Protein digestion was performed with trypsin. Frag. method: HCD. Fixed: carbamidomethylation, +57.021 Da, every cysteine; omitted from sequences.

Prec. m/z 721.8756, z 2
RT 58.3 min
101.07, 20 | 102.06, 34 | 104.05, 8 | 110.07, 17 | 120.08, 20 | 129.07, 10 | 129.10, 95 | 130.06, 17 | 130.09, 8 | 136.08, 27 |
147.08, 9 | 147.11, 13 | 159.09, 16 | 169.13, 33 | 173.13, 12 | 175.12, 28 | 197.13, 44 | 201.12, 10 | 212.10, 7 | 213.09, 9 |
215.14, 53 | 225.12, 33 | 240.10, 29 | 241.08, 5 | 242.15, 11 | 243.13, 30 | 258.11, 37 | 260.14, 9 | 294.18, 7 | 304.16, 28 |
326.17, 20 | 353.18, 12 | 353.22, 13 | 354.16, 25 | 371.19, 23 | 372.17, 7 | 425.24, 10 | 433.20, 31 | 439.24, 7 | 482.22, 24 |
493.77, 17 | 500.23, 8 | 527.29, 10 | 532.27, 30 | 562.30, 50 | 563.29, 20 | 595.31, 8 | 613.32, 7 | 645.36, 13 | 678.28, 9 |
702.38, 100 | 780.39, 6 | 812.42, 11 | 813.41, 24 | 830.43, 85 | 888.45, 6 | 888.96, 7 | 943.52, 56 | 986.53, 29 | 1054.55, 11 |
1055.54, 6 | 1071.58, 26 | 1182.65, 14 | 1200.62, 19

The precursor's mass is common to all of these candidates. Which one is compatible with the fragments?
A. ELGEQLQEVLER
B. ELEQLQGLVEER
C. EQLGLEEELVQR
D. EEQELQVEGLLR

Choice B (ELEQLQGLVEER). b and y ions with a match: 5 for A, 14 for B, 3 for C and 1 for D.

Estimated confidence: 99%
Interpreted peaks: 175.12 is y1, 304.16 is y2, 433.20 is y3, 532.27 is y4, 645.36 is y5, 702.38 is y6, 830.43 is y7, 943.52 is y8, 1071.58 is y9, 1200.62 is y10, 243.13 is b2, 372.17 is b3, 500.23 is b4, 613.32 is b5, 812.42 is y7-H2O, 813.41 is y7-NH3, 1054.55 is y9-NH3, 527.29 is y9-H2O(2+), 225.12 is b2-H2O, 354.16 is b3-H2O, 482.22 is b4-H2O, 595.31 is b5-H2O, 780.39 is b7-H2O, 102.06 is a1, 215.14 is a2, 240.10 is int(EQ-H2O), 242.15 is int(QL), 258.11 is int(EQ), 353.18 is int(LEQ-H2O), 371.19 is int(LEQ), 101.07 is imm(Q)